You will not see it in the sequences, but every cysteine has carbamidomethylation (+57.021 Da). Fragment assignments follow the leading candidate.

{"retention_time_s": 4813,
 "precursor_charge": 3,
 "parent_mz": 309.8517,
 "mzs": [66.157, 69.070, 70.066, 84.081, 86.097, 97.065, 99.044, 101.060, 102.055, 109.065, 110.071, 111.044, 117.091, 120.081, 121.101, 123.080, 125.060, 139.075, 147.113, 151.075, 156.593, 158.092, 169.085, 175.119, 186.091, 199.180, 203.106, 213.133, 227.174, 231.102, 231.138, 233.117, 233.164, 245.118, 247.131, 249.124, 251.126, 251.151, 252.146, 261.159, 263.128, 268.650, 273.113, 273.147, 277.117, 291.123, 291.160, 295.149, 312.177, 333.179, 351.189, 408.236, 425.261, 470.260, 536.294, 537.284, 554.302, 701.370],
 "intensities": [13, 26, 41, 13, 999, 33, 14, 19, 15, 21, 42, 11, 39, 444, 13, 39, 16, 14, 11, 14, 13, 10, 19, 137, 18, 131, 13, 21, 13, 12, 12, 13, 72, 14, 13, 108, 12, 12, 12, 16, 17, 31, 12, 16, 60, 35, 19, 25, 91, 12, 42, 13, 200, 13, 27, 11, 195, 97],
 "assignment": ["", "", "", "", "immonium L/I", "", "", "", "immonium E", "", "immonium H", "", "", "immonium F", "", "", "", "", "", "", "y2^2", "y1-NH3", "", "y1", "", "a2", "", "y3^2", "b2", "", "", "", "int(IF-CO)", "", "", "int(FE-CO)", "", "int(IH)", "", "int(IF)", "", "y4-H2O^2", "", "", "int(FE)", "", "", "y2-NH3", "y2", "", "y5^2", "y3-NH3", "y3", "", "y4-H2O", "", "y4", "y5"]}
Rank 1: LIFEIHR
Certainty: firm, 99%
Modified residues: none; Elemental formula: C44H70N12O10; Intensity explained: 82%; Cleavages seen: 5 of 6; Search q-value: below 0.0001; Observed mass: 926.533 Da; Order not shown by the fragments: none

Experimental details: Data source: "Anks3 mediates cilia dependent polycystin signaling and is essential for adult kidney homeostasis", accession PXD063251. The sample is from Mus musculus. Conditions of this sample: strain: Pkd1 flox/flox; Pax8rtTA; TetOCre; material: primary kidney cell culture; extract: anti-Anks3 immunoprecipitate, 75 kDa gel band. Protease used: trypsin. MS used: Q Exactive Plus.